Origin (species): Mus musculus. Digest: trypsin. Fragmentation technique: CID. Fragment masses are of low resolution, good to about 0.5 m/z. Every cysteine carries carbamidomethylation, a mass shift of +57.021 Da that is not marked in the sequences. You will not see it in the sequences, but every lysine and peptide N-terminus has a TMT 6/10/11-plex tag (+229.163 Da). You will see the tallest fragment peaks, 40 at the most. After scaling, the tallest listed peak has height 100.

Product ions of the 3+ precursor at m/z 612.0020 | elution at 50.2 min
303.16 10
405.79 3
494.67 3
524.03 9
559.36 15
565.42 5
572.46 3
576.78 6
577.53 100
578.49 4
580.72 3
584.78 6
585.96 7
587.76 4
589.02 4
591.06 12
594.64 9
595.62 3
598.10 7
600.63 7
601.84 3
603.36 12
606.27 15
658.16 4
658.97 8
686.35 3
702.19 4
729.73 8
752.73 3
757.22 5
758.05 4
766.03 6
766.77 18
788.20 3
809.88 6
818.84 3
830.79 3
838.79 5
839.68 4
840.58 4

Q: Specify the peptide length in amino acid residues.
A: The peptide is 13 residues long.

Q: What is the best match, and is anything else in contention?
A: RWQAFQAVVSEQR (high)

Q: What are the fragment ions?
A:
mz,ion
303.16,y2
572.46,b2
524.03,b6^2
559.36,b7^2
766.77,b11^2
606.27,prec-H2O^3